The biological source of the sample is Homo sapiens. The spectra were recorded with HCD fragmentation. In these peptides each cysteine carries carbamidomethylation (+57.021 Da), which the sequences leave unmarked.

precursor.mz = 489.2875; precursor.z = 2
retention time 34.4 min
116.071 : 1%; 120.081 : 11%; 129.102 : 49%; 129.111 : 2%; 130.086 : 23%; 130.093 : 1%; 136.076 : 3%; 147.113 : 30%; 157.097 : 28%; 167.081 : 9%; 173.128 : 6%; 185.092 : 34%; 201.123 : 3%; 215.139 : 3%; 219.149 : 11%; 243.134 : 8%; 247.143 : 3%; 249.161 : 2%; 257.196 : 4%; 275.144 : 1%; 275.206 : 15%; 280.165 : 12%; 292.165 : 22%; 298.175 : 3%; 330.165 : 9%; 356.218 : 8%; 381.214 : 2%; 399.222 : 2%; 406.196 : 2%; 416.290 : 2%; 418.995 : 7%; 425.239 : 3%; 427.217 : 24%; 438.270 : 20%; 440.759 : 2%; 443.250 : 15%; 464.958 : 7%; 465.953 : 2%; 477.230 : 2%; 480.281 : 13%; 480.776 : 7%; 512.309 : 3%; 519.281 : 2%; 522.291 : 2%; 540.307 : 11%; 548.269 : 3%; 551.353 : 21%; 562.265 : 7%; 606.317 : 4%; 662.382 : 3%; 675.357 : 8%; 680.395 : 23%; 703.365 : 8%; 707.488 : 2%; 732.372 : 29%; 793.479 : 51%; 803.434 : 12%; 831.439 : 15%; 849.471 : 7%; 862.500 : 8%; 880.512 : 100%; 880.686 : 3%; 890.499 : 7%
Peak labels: 147.11 [y(1)], 275.21 [y(2)], 438.27 [y(3)], 551.35 [y(4)], 680.40 [y(5)], 793.48 [y(6)], 880.51 [y(7)], 440.76 [y(7)(2+)], 185.09 [b(2)], 298.18 [b(3)], 427.22 [b(4)], 703.37 [b(6)], 129.10 [y(1)-18], 130.09 [y(1)-17], 257.20 [y(2)-18], 662.38 [y(5)-18], 862.50 [y(7)-18], 167.08 [b(2)-18], 280.17 [b(3)-18], 522.29 [b(5)-18], 157.10 [a(2)], 399.22 [a(4)], 480.28 [prec-18(2+)], 480.78 [prec-17(2+)], 173.13 [internal SL-28], 201.12 [internal SL], 215.14 [internal LE-28], 243.13 [internal LE], 292.17 [internal YK], 330.17 [internal SLE], 356.22 [internal LEI], 406.20 [internal EIY], 443.25 [internal SLEI], 519.28 [internal LEIY], 136.08 [Imm-Y]
Peptide call: PSLEIYKK
Confidence: 99%
Other possibilities: none
Taxon: Homo sapiens